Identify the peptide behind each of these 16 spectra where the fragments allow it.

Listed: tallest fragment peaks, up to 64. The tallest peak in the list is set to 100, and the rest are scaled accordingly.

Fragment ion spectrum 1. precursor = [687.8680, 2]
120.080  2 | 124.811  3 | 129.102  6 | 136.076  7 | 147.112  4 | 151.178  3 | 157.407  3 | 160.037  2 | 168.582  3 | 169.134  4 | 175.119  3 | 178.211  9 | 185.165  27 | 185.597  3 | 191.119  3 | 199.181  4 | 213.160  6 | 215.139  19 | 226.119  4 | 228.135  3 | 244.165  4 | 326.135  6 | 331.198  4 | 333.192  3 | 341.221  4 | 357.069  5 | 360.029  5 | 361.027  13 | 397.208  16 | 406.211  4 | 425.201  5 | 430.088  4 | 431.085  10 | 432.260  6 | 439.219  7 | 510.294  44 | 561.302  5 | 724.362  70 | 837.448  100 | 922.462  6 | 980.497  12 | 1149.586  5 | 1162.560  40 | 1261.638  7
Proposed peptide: LVD(-h2o)EVIYEVTGR
Probability: 65%
Other candidates: LVDE(-h2o)VIYEVTGR, 25%
Localization is not certain.
Fragment annotation, taking the likeliest candidate:
837.448	y(7)
724.362	y(6)
1162.560	y(10)
185.165	a(2)
439.219	b(4)
1261.638	y(11)
136.076	imm(Y)
213.160	b(2)
326.135	int. VD(-h2o)E
432.260	y(4)
425.201	int. VD(-h2o)EV
561.302	y(5)
175.119	y(1)
333.192	y(3)

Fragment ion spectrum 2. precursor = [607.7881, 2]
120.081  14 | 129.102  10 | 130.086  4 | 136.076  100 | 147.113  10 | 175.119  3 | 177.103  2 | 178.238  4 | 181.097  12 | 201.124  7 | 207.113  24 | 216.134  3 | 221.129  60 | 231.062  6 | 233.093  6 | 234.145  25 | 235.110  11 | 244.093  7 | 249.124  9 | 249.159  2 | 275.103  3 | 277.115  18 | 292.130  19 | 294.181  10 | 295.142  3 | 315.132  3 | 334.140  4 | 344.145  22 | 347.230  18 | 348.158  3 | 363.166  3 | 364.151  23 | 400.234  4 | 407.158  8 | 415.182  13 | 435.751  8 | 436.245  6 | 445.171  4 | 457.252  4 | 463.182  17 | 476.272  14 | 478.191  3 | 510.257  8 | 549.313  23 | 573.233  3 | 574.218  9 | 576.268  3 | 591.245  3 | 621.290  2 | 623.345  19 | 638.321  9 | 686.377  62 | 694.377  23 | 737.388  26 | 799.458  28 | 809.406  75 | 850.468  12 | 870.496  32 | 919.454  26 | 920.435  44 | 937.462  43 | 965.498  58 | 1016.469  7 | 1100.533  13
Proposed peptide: (carb)-AYQDAFEISK
Probability: 80%
Other candidates: none of these, 20%
Fragment annotation:
136.076	imm(Y)
809.406	y(7)
920.435	y(8)-NH3
937.462	y(8)
919.454	y(8)-H2O
234.145	y(2)
694.377	y(6)
292.130	int. YQ
623.345	y(5)
347.230	y(3)
463.182	int. DAFE
120.081	imm(F)
476.272	y(4)
1100.533	y(9)
147.113	y(1)
129.102	y(1)-H2O
407.158	int. YQD
244.093	int. QD
201.124	int. IS
334.140	int. DAF
130.086	y(1)-NH3
478.191	int. YQDA
348.158	int. AFE
315.132	int. QDA
216.134	y(2)-H2O

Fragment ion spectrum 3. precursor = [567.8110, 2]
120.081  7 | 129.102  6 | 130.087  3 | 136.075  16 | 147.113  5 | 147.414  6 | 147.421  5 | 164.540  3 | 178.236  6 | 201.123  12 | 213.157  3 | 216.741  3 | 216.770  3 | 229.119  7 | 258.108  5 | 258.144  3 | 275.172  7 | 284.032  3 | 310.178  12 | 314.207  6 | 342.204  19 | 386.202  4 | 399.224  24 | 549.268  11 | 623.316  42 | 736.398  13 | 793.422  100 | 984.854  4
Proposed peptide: (fo)-SLIGLGYQQK
Probability: 90%
Other candidates: none
Error: -0.6 ppm | Backbone bonds with an ion: 6 of 9
Fragment annotation:
793.422	y(7)
623.316	y(5)
399.224	b(4)
342.204	b(3)
136.075	imm(Y)
736.398	y(6)
201.123	a(2)
549.268	y(4)-NH3
229.119	b(2)
275.172	y(2)
314.207	a(3)
129.102	y(1)-H2O
147.113	y(1)
386.202	y(3)-NH3
130.087	y(1)-NH3
258.144	y(2)-NH3

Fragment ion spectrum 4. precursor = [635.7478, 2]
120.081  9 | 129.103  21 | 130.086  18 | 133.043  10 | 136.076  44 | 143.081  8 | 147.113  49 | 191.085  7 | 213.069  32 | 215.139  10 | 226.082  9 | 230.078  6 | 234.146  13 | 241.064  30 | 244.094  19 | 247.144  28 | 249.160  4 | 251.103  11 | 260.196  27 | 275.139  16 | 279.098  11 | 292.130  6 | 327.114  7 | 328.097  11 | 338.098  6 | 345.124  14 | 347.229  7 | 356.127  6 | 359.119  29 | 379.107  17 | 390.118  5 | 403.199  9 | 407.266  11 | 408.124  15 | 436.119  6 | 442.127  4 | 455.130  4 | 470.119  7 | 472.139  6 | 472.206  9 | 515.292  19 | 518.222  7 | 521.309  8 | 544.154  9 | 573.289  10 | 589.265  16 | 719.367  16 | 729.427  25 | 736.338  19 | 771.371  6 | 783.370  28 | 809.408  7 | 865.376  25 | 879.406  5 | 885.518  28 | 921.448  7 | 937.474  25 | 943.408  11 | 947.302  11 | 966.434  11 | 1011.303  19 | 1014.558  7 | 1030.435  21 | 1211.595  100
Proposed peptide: C(pyrocam)PSC(cam)M(ox)DNFLK
Probability: 75%
Other candidates: none of these, 25%
Fragment annotation:
147.113	y(1)
213.069	a(2)
241.064	b(2)
783.370	y(6)
260.196	y(2)
1030.435	y(8)
129.103	y(1)-H2O
1011.303	b(8)
130.086	y(1)-NH3
345.124	int. PSC(cam)
407.266	y(3)
966.434	y(8)-CH4SO
328.097	b(3)
947.302	b(8)-CH4SO
943.408	y(7)
133.043	imm(C(cam))
120.081	imm(F)
472.206	y(7)^2+
521.309	y(4)
470.119	b(4)-H2O
327.114	int. PSC(cam)-H2O
879.406	y(7)-CH4SO

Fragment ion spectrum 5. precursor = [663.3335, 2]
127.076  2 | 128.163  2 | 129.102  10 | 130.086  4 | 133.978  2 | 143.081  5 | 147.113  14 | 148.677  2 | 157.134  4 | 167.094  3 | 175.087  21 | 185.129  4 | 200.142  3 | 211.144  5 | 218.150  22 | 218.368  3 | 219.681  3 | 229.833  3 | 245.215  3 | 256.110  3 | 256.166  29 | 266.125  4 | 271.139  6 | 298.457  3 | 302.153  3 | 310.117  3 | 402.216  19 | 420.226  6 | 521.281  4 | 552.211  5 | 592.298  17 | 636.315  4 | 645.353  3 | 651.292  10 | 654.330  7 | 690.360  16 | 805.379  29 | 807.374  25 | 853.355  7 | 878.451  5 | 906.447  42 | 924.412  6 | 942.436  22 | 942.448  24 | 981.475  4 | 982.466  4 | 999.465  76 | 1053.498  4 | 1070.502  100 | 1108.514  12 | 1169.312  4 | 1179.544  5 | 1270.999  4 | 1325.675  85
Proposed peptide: AAIAGHDGNVW(ox)AK
Probability: 90%
Other candidates: none
Error: +0.0 ppm | Backbone bonds with an ion: 10 of 12
Fragment annotation:
1070.502	y(10)
999.465	y(9)
906.447	b(10)
805.379	y(7)
256.166	b(3)
807.374	b(9)
942.448	y(8)
218.150	y(2)
402.216	y(3)-H2O
592.298	y(11)^2+
690.360	y(6)
147.113	y(1)
1108.514	b(11)
129.102	y(1)-H2O
654.330	prec-H2O^2+
420.226	y(3)
271.139	int. GNV
143.081	b(2)
1179.544	b(12)
878.451	a(10)
130.086	y(1)-NH3
185.129	int. AI
521.281	b(6)
636.315	b(7)
157.134	int. AI-CO
266.125	int. AGH
310.117	int. GHD
200.142	y(2)-H2O

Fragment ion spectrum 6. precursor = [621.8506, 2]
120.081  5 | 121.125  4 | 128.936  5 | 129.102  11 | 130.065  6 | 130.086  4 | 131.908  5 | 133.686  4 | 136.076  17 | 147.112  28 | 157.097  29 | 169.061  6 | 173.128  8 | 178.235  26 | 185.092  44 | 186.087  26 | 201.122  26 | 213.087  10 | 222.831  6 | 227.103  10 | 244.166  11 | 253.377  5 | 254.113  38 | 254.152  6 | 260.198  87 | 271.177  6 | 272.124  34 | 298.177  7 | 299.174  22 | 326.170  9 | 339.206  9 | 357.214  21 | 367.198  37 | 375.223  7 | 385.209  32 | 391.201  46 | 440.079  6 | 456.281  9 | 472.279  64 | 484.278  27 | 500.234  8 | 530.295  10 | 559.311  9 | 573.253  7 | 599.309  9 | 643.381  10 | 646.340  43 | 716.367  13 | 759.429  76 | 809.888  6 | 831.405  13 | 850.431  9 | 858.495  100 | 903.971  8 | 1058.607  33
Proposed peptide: SPSLVISSPN(deam)IK
Probability: 99%
Other candidates: none
Error: -0.1 ppm | Backbone bonds with an ion: 10 of 11
Fragment annotation:
858.495	y(8)
260.198	y(2)
759.429	y(7)
472.279	y(4)
185.092	b(2)
646.340	y(6)
254.113	b(3)-H2O
367.198	b(4)-H2O
272.124	b(3)
1058.607	y(10)
385.209	b(4)
157.097	a(2)
147.112	y(1)
484.278	b(5)
201.122	int. SL
357.214	y(3)-H2O
129.102	y(1)-H2O
213.087	int. PN(deam)
326.170	int. PN(deam)I
456.281	a(5)
559.311	y(5)
173.128	int. SL-CO
375.223	y(3)
298.177	int. PSL
130.086	y(1)-NH3

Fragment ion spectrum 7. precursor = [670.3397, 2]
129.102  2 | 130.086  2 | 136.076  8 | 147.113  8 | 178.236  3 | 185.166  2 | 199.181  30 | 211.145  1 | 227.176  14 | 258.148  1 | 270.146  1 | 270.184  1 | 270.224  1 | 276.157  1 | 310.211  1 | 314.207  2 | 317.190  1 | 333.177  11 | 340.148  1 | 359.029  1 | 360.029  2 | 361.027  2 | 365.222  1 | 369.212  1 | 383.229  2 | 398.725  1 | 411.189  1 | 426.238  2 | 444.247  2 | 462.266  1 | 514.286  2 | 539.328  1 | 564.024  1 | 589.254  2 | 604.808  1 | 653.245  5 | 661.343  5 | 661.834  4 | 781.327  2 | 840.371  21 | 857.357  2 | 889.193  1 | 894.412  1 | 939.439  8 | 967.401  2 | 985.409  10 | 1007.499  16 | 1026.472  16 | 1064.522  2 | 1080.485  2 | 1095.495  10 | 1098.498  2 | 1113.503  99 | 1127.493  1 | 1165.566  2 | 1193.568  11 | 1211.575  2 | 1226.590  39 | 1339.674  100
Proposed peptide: ILSSVGIEADGEK, carrying a sodium ion in place of a proton (+21.982 Da) at an undetermined site
Probability: 90%
Other candidates: none
Fragment annotation:
1339.674	prec
1113.503	y(11)
1226.590	y(12)
199.181	a(2)
840.371	y(8)
1007.499	b(10)
1026.472	y(10)
227.176	b(2)
1193.568	b(12)
333.177	y(3)
1095.495	y(11)-H2O
939.439	y(9)
147.113	y(1)
653.245	y(6)-NH3
1165.566	a(12)
1064.522	b(11)
383.229	b(4)-H2O
130.086	y(1)-NH3
314.207	b(3)
129.102	y(1)-H2O
276.157	y(2)
258.148	y(2)-H2O

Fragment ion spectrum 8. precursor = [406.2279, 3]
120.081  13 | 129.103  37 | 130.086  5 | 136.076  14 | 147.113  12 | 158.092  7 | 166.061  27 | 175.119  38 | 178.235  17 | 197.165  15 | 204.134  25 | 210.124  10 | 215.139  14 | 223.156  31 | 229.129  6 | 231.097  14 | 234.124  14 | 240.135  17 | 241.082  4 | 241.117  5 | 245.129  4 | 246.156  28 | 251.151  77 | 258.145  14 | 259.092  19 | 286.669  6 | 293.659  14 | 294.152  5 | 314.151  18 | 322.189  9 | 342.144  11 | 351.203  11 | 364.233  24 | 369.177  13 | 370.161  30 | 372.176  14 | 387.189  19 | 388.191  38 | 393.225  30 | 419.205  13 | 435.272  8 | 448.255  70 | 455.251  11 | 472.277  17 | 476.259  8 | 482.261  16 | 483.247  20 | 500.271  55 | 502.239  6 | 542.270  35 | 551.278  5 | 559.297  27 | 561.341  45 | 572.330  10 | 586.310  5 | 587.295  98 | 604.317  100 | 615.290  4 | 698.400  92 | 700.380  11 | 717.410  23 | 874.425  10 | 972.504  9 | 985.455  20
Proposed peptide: KEELLQT(-h2o)FAR
Probability: 90%
Other candidates: none
Error: +0.6 ppm | Backbone bonds with an ion: 8 of 9
Fragment annotation:
604.317	y(5)
587.295	y(5)-NH3
500.271	b(4)
175.119	y(1)
370.161	b(3)-NH3
393.225	y(3)
246.156	y(2)
717.410	y(6)
483.247	b(4)-NH3
259.092	int. EE
387.189	b(3)
472.277	a(4)
240.135	b(2)-H2O
482.261	b(4)-H2O
258.145	b(2)
231.097	int. EE-CO
293.659	y(5)-H2O^2+
372.176	int. EEL
120.081	imm(F)
369.177	b(3)-H2O
700.380	y(6)-NH3
476.259	y(4)
158.092	y(1)-NH3
229.129	y(2)-NH3
294.152	y(5)-NH3^2+
586.310	y(5)-H2O
241.117	b(2)-NH3
241.082	int. EE-H2O

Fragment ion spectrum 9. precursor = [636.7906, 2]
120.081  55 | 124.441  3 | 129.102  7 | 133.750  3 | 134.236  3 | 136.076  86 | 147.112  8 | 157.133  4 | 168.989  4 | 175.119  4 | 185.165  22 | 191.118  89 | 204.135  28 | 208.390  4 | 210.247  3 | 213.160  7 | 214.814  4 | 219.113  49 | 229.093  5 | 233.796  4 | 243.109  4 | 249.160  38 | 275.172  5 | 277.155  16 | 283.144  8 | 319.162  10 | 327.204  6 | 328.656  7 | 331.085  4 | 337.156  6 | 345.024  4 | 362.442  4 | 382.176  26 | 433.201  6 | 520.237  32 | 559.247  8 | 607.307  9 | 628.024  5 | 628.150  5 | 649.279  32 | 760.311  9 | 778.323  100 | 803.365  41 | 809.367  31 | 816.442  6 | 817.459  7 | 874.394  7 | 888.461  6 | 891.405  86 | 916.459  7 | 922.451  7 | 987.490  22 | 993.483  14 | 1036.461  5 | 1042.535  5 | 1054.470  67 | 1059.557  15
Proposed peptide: AFYLEESNN(deam)GK
Probability: 99%
Other candidates: none
Error: -0.3 ppm | Backbone bonds with an ion: 9 of 10
Fragment annotation:
778.323	y(7)
191.118	a(2)
136.076	imm(Y)
891.405	y(8)
1054.470	y(9)
120.081	imm(F)
219.113	b(2)
249.160	int. YL-CO
649.279	y(6)
520.237	y(5)
204.135	y(2)
382.176	b(3)
277.155	int. YL
319.162	y(3)
760.311	y(7)-H2O
147.112	y(1)
129.102	y(1)-H2O
433.201	y(4)
1036.461	y(9)-H2O

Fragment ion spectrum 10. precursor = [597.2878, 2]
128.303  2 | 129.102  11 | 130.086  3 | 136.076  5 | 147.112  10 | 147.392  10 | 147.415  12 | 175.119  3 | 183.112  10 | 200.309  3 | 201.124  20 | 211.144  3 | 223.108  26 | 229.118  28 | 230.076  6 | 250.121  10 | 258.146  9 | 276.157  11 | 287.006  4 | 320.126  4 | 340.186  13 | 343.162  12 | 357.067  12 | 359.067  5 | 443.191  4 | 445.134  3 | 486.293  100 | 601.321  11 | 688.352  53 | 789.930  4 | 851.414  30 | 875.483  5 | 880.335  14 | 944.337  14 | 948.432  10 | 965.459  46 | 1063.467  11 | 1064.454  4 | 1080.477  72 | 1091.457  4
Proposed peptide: IN(deam)NYSDPLEK
Probability: 99%
Other candidates: none
Error: -0.1 ppm | Backbone bonds with an ion: 8 of 9
Fragment annotation:
486.293	y(4)
1080.477	y(9)
688.352	y(6)
965.459	y(8)
851.414	y(7)
229.118	b(2)
201.124	a(2)
340.186	int. PLE
343.162	b(3)
1063.467	y(9)-NH3
601.321	y(5)
276.157	y(2)
129.102	y(1)-H2O
948.432	y(8)-NH3
147.112	y(1)
258.146	y(2)-H2O
230.076	int. N(deam)N
136.076	imm(Y)
211.144	int. PL
130.086	y(1)-NH3

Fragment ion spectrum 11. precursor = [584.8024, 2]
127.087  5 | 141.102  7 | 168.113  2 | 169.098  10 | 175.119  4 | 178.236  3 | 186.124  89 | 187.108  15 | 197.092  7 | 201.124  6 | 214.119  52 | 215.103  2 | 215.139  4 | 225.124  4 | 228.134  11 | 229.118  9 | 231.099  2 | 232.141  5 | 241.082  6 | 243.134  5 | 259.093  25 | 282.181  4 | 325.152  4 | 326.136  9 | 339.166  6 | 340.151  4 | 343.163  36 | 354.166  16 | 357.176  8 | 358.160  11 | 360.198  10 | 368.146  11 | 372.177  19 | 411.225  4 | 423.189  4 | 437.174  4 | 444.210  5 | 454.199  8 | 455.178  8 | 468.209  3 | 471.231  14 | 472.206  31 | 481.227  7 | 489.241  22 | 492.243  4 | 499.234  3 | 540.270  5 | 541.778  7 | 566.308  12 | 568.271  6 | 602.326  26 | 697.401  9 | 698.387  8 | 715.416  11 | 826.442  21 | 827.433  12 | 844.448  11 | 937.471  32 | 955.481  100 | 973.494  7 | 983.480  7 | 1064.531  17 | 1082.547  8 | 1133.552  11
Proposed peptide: NVEE(-h2o)LIEQGR
Probability: 60%
Other candidates: NVE(-h2o)ELIEQGR, 10%; none of these, 30%
Localization is not certain.
Fragment annotation, taking the likeliest candidate:
955.481	y(8)
186.124	a(2)
214.119	b(2)
343.163	b(3)
937.471	b(8)
602.326	y(5)
489.241	y(4)
826.442	y(7)
354.166	int. EE(-h2o)L
471.231	y(4)-H2O
715.416	y(6)
360.198	y(3)
326.136	b(3)-NH3
697.401	y(6)-H2O
229.118	int. VE
454.199	b(4)
698.387	y(6)-NH3
197.092	b(2)-NH3
241.082	int. EE(-h2o)
201.124	int. VE-CO
243.134	int. IE
232.141	y(2)
175.119	y(1)
340.151	int. VEE(-h2o)
325.152	b(3)-H2O
437.174	b(4)-NH3
225.124	int. E(-h2o)L
215.139	int. IE-CO

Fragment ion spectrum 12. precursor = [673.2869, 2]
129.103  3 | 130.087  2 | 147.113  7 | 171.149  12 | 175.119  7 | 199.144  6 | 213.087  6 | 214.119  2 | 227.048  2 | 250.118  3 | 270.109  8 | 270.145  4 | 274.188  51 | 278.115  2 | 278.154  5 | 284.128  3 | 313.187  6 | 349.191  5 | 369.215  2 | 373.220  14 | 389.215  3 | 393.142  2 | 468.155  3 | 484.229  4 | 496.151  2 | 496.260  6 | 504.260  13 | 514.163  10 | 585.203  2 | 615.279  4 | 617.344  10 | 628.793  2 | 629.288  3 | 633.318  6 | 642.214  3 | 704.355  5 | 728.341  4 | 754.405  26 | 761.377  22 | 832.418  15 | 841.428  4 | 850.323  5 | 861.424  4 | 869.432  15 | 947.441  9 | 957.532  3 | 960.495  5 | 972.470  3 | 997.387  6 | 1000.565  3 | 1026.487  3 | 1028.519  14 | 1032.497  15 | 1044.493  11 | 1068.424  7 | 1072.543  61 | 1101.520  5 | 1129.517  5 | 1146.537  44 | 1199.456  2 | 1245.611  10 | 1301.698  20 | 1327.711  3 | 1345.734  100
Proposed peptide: C(pyrocam)TGPDAGAHFAMK
Probability: 75%
Other candidates: none of these, 25%
Fragment annotation:
761.377	y(7)
832.418	y(8)
1044.493	y(10)
514.163	b(5)
947.441	y(9)
270.109	int. GPD
1068.424	b(11)
147.113	y(1)
633.318	y(5)
496.260	y(4)
997.387	b(10)
850.323	b(9)
278.154	y(2)
1101.520	y(11)
704.355	y(6)
349.191	y(3)
1026.487	y(10)-H2O
129.103	y(1)-H2O
642.214	b(7)
130.087	y(1)-NH3
227.048	b(2)-H2O
1199.456	b(12)
585.203	b(6)
496.151	b(5)-H2O

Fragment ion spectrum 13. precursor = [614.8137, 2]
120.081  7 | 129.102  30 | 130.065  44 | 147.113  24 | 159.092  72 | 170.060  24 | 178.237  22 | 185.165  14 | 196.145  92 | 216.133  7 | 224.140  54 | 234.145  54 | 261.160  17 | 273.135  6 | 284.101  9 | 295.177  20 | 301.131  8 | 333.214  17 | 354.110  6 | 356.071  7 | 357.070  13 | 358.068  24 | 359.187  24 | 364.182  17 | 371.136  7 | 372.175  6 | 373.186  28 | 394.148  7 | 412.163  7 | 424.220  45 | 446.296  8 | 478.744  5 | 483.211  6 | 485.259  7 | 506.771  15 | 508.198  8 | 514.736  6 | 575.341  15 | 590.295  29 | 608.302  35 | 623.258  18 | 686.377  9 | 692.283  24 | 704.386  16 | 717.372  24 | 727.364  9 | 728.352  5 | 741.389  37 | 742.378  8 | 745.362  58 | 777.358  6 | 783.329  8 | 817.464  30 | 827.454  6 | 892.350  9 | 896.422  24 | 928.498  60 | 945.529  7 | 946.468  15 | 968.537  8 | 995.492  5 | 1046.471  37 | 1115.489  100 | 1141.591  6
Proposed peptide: NWQ(-nh3)LEEIVSK
Probability: 40%
Other candidates: N(-nh3)WQLEEIVSK, 35%; none of these, 25%
Localization is not certain.
Fragment annotation, taking the likeliest candidate:
159.092	imm(W)
928.498	y(8)
234.145	y(2)
129.102	y(1)-H2O
817.464	y(7)
147.113	y(1)
896.422	b(7)
333.214	y(3)
704.386	y(6)
575.341	y(5)
284.101	b(2)-NH3
686.377	y(6)-H2O
783.329	b(6)
446.296	y(4)
301.131	b(2)
412.163	b(3)
394.148	b(3)-H2O
485.259	int. LEEI
216.133	y(2)-H2O
483.211	int. Q(-nh3)LEE
372.175	int. LEE
273.135	a(2)
995.492	b(8)

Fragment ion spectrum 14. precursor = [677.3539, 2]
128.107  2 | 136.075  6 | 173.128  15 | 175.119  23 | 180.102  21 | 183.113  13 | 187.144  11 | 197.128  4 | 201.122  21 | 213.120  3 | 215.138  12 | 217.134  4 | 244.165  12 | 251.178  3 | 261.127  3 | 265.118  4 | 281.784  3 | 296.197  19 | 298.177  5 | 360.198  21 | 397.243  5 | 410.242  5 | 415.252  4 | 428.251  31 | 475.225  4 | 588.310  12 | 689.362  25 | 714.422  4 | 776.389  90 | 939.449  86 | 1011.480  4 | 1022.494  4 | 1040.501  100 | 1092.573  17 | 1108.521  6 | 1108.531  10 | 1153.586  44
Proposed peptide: VTLTYSTIN(deam)NAR
Probability: 98%
Other candidates: none
Error: -0.3 ppm | Backbone bonds with an ion: 10 of 11
Fragment annotation:
1040.501	y(9)
776.389	y(7)
939.449	y(8)
1153.586	y(10)
689.362	y(6)
175.119	y(1)
360.198	y(3)
201.122	b(2)
296.197	b(3)-H2O
173.128	a(2)
183.113	b(2)-H2O
588.310	y(5)
215.138	int. TL
187.144	int. TL-CO
1108.531	b(10)
136.075	imm(Y)
397.243	b(4)-H2O
265.118	int. TY
415.252	b(4)
1022.494	y(9)-H2O
475.225	y(4)
197.128	int. TL-H2O

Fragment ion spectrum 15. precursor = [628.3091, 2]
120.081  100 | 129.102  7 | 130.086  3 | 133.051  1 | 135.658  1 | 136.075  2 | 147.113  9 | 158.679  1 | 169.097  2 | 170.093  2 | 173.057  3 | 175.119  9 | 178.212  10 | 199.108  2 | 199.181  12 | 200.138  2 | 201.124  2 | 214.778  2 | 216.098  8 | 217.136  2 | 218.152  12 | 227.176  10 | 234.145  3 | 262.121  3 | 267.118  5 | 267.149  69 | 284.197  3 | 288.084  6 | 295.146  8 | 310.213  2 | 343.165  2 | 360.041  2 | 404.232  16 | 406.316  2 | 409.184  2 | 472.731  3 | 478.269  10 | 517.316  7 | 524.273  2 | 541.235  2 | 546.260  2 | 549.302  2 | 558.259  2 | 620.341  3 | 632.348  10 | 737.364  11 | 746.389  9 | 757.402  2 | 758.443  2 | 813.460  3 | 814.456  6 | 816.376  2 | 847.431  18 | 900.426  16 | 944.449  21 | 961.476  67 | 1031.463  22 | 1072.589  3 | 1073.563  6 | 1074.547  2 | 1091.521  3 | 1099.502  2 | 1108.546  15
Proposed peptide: FFNTNN(deam)LWAK
Probability: 95%
Other candidates: none
Error: +0.3 ppm | Backbone bonds with an ion: 9 of 9
Fragment annotation:
120.081	imm(F)
267.149	a(2)
961.476	y(8)
944.449	y(8)-NH3
847.431	y(7)
404.232	y(3)
1108.546	y(9)
218.152	y(2)
632.348	y(5)
746.389	y(6)
147.113	y(1)
295.146	b(2)
216.098	int. NT
517.316	y(4)
129.102	y(1)-H2O
472.731	y(8)-NH3^2+
130.086	y(1)-NH3
1091.521	y(9)-NH3
262.121	int. FN
343.165	int. NN(deam)L
546.260	y(9)-NH3^2+
409.184	b(3)
201.124	y(2)-NH3
200.138	y(2)-H2O

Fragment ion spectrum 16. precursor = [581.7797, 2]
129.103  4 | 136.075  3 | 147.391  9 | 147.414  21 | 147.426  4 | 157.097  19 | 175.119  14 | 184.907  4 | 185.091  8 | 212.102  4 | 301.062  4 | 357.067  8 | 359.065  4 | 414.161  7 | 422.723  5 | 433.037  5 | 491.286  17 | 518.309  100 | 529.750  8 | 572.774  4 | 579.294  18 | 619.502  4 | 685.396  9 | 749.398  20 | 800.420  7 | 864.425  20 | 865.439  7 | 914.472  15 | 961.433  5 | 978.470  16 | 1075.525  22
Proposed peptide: SPNN(deam)GISM(ox)AVR
Probability: 99%
Other candidates: none
Error: +0.0 ppm | Backbone bonds with an ion: 6 of 10
Fragment annotation:
1075.525	y(10)
864.425	y(8)
749.398	y(7)
157.097	a(2)
579.294	y(5)
978.470	y(9)
914.472	y(9)-CH4SO
175.119	y(1)
685.396	y(7)-CH4SO
185.091	b(2)
529.750	y(10)-NH3^2+
414.161	b(4)
961.433	y(9)-NH3
572.774	prec-H2O^2+
212.102	int. PN

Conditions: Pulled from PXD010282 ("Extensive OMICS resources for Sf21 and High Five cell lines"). Species in the dataset: Spodoptera frugiperda and Trichoplusia ni. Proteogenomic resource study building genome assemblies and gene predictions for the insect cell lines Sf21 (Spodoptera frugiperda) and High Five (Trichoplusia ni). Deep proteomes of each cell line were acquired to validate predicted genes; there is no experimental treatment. The protease used was trypsin. Where isotope peaks gave a fragment's charge, it was converted to its singly charged m/z.